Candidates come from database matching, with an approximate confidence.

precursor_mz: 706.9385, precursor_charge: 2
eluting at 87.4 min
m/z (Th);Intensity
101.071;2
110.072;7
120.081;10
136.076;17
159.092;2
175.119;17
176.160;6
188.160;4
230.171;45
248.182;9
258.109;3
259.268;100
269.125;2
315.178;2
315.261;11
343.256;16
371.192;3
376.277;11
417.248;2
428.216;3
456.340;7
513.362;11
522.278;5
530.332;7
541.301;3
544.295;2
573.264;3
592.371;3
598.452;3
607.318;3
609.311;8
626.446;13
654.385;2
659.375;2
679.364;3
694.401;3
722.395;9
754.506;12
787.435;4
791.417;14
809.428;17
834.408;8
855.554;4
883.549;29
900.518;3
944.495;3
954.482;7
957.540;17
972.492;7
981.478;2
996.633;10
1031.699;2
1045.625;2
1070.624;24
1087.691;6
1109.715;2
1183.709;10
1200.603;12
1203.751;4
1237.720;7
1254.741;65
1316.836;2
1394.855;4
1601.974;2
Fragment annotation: y1 = 175.119; y3 = 417.248; y4 = 530.332; y5 = 659.375; y6 = 787.435; y7 = 900.518; y8 = 957.540; y9 = 1070.624; b1 = 343.256; b2 = 456.340; b3 = 513.362; b4 = 626.446; b5 = 754.506; b6 = 883.549; b7 = 996.633; b8 = 1109.715; a1 = 315.261; a4 = 598.452; a6 = 855.554; internal-LQE = 371.192; internal-GLQE = 428.216; imm Q = 101.071; whole tag = 230.171
Assignment: (+229.16)-LLGLQEIIER
Match probability: 99%
Close rivals: none in contention
Formula: C61[13C]4H114N15[15N]O18 | Calculated monoisotopic mass: 1411.8602 Da | Intensity explained: 39% | Bonds covered: 9 of 9 | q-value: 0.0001 | Organism: Bacillus subtilis | Measured neutral mass: 1411.862 Da | Order not fixed by the main ion series: none

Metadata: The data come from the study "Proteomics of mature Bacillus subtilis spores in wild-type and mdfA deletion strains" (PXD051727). Taxon: Bacillus subtilis PY79. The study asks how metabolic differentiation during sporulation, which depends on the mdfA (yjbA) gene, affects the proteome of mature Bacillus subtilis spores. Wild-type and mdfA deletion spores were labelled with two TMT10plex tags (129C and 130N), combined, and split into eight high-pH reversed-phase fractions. enzyme=trypsin. The instrument used was Orbitrap Fusion.